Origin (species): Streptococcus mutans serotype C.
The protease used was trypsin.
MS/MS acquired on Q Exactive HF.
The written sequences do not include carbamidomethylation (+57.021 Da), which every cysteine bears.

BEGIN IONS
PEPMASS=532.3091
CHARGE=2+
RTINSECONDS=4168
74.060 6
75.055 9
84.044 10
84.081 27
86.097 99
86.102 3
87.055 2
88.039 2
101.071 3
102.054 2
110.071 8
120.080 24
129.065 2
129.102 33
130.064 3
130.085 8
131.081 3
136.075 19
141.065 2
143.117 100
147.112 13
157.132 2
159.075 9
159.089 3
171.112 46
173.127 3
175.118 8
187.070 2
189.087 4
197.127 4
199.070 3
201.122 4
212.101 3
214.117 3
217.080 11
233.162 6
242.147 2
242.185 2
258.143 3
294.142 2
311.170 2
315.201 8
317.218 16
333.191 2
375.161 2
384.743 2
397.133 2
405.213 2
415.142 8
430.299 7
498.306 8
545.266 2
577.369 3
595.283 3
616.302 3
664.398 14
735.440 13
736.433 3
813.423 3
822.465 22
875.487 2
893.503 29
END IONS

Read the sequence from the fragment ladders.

Neutral precursor mass: 1062.604 Da, from m/z 532.3091 at charge 2+.

y ions, from the C-terminus, starting at water plus a proton (19.018):
y1 147.112: +128.094 = K
y3 317.218: +170.106 = possibly A + V, or G + L/I
y4 430.299: +113.081 = L/I
y5 577.369: +147.070 = F
y6 664.398: +87.029 = S
y7 735.440: +71.042 = A
y8 822.465: +87.025 = S
y9 893.503: +71.038 = A
Interval from the last y ion to the full peptide (MH+): 170.11 = possibly A + V, or G + L/I

In the b series, reading runs from the N-terminus and begins at a proton (1.007):
b2 171.112: +170.105 = possibly A + V, or G + L/I
b3 242.147: +71.035 = A

That gives [170.105]ASASFL[170.106]K; these steps do not settle the rest. L = Leu or Ile.

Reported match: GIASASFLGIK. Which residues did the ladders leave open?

170.105 Da is GI, whose residues add up to 170.106.
170.106 Da is GI, whose residues add up to 170.106.
Peptide mass: 1062.607 Da (calculated).

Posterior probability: 99%
Fragment annotation: K-NH3 immonium (84.081), L/I immonium (86.097), F immonium (120.080), y(1)-H2O (129.102), y(1)-NH3 (130.085), int(AS-CO) (131.081), int(AS-H2O) (141.065), a(2) (143.117), y(1) (147.112), int(AS) (159.075), b(2) (171.112), b(3) (242.147), y(2)-H2O (242.185), b(4)-H2O (311.170), y(3) (317.218), int(SFLG) (405.213), y(4) (430.299), y(5) (577.369), b(7)-H2O (616.302), y(6) (664.398), y(7) (735.440), y(8) (822.465), y(9)-H2O (875.487), y(9) (893.503)